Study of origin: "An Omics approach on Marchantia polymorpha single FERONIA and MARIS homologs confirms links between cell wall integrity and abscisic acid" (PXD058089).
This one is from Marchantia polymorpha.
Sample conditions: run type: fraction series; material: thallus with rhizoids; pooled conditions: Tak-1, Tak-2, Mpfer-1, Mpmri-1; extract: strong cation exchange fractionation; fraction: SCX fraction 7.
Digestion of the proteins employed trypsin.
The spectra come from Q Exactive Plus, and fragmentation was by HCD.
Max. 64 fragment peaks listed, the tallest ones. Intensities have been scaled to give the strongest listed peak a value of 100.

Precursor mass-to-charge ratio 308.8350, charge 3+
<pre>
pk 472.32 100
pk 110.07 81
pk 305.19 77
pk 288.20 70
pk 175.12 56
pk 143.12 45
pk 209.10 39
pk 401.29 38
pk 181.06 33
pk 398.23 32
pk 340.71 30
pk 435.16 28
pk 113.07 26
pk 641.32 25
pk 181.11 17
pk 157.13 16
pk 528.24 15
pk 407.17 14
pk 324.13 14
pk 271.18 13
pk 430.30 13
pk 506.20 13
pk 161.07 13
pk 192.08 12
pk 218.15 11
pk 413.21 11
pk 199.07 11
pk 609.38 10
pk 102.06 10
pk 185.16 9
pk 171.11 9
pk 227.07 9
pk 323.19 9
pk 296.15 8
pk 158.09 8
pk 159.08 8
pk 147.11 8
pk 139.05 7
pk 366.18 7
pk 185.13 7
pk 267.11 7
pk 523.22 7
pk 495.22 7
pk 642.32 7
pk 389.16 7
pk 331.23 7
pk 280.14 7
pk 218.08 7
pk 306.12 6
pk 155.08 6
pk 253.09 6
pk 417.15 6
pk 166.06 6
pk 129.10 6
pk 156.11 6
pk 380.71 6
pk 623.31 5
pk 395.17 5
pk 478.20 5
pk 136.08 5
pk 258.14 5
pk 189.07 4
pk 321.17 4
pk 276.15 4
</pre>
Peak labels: 175.12 = y1+ +R | 288.20 = y2+ +I | 401.29 = y3+ +I | 472.32 = y4+ +A | 609.38 = y5+ +H | 305.19 = y5++ | 340.71 = y6++ +A | 398.23 = y7++ +D | 158.09 = y1-NH3+ | 271.18 = y2-NH3+ | 227.07 = b2-H2O+ | 435.16 = b4-H2O+ | 218.08 = b4-H2O++ | 506.20 = b5-H2O+ | 102.06 = a1+ | 157.13 = internal AI-CO | 181.11 = internal AH-CO | 185.13 = internal AI | 209.10 = internal AH | 280.14 = internal AHA | 324.13 = internal DAH | 395.17 = internal DAHA | 110.07 = immonium H
Likeliest peptide: EDAHAIIR
Confidence: secure
Share of listed intensity explained: 62%
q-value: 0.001
Measured neutral mass: 923.483 Da